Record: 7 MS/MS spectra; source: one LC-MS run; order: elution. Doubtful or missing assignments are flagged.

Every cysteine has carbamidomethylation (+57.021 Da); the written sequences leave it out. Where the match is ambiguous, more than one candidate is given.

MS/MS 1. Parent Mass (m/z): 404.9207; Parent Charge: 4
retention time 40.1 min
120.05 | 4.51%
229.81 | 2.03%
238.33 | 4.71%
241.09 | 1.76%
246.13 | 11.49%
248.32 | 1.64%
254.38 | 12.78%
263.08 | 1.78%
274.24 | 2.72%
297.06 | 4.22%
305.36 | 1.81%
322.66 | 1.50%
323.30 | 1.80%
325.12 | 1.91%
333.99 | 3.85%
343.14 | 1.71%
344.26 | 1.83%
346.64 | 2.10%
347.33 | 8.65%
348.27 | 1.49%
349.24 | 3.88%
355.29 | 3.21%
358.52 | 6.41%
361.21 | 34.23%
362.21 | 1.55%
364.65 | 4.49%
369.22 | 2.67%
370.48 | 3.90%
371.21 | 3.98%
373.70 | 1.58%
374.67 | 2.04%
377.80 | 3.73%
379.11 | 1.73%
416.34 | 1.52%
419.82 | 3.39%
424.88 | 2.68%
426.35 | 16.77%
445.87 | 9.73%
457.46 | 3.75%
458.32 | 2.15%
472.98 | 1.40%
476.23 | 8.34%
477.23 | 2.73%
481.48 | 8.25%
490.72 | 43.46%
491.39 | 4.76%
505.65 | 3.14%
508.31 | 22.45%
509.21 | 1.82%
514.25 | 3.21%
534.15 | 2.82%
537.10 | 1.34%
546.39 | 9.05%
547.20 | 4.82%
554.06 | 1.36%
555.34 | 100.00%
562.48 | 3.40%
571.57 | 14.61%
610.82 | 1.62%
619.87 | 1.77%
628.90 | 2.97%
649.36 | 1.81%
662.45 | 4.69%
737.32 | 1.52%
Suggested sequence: EGSM(+15.99)SEDEFIEEAK
Est. probability: 75%
Observed mass: 1615.654 Da
Peak assignments: y9^2 555.34 | y8^2 490.72 | b5 508.31 | b10^2 571.57 | a3 246.13 | y9-18^2 546.39 | y3 347.33 | y4 476.23 | imm. F 120.05 | y4 iso1 477.23 | b3 274.24 | b5 iso1 509.21

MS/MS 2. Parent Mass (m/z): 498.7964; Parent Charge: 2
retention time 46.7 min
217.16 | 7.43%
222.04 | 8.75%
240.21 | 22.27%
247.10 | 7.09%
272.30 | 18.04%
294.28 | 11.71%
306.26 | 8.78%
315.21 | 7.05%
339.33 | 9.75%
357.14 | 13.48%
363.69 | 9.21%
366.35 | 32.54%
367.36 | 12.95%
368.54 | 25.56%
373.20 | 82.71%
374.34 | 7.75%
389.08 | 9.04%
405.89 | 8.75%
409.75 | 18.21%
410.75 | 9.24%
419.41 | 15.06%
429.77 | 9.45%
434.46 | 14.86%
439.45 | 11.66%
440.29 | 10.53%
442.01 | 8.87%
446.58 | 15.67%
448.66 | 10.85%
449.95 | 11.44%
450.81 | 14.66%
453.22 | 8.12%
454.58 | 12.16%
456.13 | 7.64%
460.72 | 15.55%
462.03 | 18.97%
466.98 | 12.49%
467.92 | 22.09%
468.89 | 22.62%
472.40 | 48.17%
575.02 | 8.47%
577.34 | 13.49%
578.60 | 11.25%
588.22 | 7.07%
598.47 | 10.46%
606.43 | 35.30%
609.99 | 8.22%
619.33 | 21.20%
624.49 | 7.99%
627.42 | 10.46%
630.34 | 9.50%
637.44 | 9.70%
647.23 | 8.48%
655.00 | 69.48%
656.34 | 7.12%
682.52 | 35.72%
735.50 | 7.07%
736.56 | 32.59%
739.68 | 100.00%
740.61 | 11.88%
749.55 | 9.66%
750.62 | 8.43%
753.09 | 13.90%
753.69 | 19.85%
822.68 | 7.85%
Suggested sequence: EKGPIVTPR
Est. probability: 99%
Precursor mass error: +1.9 ppm
Bond coverage: 7 of 8
Species: Bos taurus
Observed mass: 995.578 Da
Stretches of unproven order: P4-I5
Peak assignments: y7 739.68 | y3 373.20 | y4 472.40 | y6 682.52 | b6-18 606.43 | b2-18 240.21 | y2 272.30 | y8^2 434.46 | y7 iso1 740.61 | b6 624.49 | b8 822.68 | y3 iso1 374.34 | b3 315.21

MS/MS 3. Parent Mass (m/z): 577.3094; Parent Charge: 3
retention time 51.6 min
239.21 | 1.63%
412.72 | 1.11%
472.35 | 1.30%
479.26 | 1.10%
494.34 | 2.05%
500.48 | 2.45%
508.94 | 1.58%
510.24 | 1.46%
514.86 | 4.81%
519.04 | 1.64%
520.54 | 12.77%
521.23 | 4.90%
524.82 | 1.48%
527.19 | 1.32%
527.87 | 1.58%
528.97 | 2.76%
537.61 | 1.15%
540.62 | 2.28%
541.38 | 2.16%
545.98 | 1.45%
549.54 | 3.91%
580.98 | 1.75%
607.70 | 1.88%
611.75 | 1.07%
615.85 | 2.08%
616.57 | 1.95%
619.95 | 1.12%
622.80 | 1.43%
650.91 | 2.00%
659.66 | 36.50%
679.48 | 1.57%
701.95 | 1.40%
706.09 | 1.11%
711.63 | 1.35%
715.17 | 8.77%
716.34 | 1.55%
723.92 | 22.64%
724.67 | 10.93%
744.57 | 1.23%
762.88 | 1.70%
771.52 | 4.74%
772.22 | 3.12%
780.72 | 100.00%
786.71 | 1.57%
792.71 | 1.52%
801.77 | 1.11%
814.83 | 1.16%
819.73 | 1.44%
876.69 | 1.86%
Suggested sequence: AVLESDEEQGQKLRK
Est. probability: 90%
Precursor mass error: +3.3 ppm
Bond coverage: 4 of 14
Species: Bos taurus
Observed mass: 1728.906 Da
Stretches of unproven order: A1-V2, D6-K15
Peak assignments: y13^2 780.72 | y11^2 659.66 | y12^2 723.92 | b10-18^2 or y13^3 520.54 | y12-18^2 or y12-17^2 715.17 | y13-18^2 771.52 | y9-18^2 549.54 | b5 500.48 | y10^2 615.85

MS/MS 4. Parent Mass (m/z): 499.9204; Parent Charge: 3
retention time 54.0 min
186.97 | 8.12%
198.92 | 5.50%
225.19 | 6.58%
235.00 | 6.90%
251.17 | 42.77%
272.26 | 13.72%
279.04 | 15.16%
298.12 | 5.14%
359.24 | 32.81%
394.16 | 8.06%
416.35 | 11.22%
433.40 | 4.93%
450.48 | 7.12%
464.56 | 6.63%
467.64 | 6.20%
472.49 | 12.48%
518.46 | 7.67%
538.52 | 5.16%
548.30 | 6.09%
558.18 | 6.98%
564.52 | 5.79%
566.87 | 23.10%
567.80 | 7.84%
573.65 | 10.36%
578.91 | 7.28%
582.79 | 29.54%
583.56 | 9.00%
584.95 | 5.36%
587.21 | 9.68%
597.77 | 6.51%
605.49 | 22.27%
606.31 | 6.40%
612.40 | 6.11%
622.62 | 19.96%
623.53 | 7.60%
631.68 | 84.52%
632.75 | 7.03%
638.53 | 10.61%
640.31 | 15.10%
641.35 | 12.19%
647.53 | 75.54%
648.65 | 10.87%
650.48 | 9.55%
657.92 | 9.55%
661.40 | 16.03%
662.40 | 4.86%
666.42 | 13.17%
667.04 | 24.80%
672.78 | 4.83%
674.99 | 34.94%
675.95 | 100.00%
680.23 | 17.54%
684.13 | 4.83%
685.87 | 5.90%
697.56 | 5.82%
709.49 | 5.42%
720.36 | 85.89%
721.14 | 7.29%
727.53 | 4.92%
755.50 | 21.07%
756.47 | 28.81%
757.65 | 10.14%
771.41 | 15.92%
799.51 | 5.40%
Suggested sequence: SAITEESIGTSKM(+15.99)K
Est. probability: 35%
Observed mass: 1496.739 Da
Peak assignments: b3 272.26 | b8^2 416.35 | y6-17 650.48

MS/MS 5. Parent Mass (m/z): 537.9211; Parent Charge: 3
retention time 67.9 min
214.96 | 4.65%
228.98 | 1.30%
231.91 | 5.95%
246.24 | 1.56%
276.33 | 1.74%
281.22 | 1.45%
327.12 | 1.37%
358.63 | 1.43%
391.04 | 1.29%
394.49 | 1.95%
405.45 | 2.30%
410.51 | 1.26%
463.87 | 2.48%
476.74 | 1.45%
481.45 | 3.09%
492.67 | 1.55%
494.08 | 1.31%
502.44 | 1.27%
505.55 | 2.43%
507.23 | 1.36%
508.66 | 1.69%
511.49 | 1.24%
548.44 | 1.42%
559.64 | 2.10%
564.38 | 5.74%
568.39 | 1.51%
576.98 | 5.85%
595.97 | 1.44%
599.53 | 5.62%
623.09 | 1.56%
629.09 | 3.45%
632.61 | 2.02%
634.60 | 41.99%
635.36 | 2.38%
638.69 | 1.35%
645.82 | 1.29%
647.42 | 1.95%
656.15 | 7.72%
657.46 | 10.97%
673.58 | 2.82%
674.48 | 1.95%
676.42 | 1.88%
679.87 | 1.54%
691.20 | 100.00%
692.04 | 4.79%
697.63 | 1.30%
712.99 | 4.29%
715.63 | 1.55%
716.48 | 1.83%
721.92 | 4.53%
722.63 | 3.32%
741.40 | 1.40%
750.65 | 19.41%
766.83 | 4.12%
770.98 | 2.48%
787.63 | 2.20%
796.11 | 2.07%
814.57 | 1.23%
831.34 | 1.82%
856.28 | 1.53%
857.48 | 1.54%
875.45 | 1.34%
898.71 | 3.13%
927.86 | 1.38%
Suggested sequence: ACLDDSYAGGEGLKR
Est. probability: 90%
Precursor mass error: +3.5 ppm
Bond coverage: 5 of 14
Species: Bos taurus
Observed mass: 1610.741 Da
Stretches of unproven order: D5-Y7, A8-R15
Peak assignments: y13^2 691.20 | y12^2 634.60 | b2 231.91 | y11^2 576.98 | y14^2 770.98 | y8 787.63

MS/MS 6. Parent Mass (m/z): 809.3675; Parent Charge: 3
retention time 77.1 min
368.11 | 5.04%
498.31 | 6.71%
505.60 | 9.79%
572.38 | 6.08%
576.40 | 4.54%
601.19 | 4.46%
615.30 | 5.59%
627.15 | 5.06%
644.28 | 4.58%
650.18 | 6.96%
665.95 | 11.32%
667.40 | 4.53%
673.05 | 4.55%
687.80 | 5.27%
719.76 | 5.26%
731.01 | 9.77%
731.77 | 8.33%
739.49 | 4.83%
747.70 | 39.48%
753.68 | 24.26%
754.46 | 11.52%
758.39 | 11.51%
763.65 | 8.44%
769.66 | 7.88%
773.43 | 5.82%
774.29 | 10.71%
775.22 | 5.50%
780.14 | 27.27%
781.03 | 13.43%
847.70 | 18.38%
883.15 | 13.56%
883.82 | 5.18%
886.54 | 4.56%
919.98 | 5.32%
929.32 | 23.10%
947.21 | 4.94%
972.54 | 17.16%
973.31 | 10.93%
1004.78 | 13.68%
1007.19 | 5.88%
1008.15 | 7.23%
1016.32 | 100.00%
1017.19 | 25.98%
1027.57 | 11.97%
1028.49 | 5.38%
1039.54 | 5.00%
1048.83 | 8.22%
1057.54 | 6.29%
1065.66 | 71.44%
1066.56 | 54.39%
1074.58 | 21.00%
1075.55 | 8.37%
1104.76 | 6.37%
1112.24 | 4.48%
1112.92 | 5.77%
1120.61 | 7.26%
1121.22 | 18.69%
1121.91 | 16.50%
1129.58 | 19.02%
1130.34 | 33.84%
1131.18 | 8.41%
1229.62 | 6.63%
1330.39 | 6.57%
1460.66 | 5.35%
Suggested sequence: APQVSSYAYETSDQCYTAEKK
Est. probability: 99%
Precursor mass error: +2.6 ppm
Bond coverage: 11 of 20
Species: Bos taurus
Observed mass: 2425.081 Da
Stretches of unproven order: A1-P2, A8-E10, S12-D13, Q14-C15, T17-K21
Peak assignments: y17^2 1016.32 | y18^2 1065.66 | y19-18^3 or y19-17^3 747.70 | y19^3 753.68 | y15^2 929.32 | y19^2 1129.58 | y14^2 847.70 | y16^2 972.54 | y8 1027.57 | y11^2 665.95 | y19-18^2 1120.61 | y10 1229.62 | y10^2 615.30 | y8 iso1 1028.49 | y15-18^2 919.98 | y6 739.49 | y5 576.40

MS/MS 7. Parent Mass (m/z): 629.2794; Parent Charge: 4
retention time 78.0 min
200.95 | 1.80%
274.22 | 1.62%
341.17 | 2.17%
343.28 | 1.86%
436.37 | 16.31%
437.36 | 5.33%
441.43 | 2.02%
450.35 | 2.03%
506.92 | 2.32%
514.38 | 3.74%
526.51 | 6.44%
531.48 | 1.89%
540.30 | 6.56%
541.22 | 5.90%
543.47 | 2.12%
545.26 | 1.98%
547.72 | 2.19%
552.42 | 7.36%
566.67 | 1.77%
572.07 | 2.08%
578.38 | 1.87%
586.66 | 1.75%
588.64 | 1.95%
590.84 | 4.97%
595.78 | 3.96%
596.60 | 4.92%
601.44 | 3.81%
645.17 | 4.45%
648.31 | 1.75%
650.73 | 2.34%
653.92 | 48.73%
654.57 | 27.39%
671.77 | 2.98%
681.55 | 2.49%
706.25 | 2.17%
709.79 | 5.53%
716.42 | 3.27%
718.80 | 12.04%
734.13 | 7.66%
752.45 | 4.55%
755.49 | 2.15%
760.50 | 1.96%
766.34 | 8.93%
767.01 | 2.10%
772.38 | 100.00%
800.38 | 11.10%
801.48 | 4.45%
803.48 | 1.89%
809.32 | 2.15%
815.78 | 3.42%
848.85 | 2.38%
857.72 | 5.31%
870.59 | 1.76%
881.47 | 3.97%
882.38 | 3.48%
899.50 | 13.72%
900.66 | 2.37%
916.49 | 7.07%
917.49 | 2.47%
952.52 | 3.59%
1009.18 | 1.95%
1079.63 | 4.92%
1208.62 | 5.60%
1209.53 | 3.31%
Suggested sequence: AEDAREEDYEPEKAEAEDYVR
Est. probability: 99%
Precursor mass error: +2.2 ppm
Bond coverage: 11 of 20
Species: Bos taurus
Observed mass: 2513.088 Da
Stretches of unproven order: A1-E2, D3-R5, P11-K13, D18-R21
Peak assignments: y19^3 772.38 | y11^3 436.37 | b8-17 899.50 | y12^2 718.80 | y19-18^3 766.34 | y4 552.42 | b8 916.49 | b9^2 540.30 | b10 1208.62 | y14^2 857.72 | b9 1079.63 | y6 752.45 | y7 881.47 | y8 952.52 | b10 iso1 1209.53 | y5 681.55 | b8-17 iso1 900.66 | b5 543.47 | y7^2 441.43

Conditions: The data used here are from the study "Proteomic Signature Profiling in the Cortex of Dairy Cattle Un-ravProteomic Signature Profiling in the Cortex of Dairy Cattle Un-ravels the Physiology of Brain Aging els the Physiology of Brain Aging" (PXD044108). The biological source of the sample is Bos taurus. Recorded for this sample: material: brain cortex; health: healthy; treatment: aged (16-24 years). The proteins were cleaved with trypsin. MS/MS on LTQ Orbitrap, fragmentation by CID. The fragment scans are low resolution (about ±0.5 m/z).